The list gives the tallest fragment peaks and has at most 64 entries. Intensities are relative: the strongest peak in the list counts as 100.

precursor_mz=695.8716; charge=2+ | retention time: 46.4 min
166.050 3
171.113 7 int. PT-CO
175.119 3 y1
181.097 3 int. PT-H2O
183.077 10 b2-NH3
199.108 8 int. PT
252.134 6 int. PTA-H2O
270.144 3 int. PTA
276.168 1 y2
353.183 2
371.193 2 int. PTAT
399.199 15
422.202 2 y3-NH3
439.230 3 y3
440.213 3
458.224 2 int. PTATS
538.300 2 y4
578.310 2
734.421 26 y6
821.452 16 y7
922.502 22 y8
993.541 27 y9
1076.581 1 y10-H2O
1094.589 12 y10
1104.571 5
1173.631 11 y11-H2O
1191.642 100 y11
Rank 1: AQPTATSPVVYTR
Probability correct: 99%
Modified residues: none; Theoretical neutral mass: 1389.7252 Da; Mass error: +2.5 ppm; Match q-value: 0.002; Protein match: Nuclear pore complex protein Nup153 (NUP153, P49790); Protein positions: 627-639; Protein's organism: Homo sapiens; Stretches of unproven order: A1-Q2, P8-V9

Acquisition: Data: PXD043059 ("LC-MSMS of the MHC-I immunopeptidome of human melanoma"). The sample was prepared from Homo sapiens. The sample: extract: MHC class I immunoprecipitated peptides. Prep note: protease digestion skipped. The peptides were measured on orbitrap.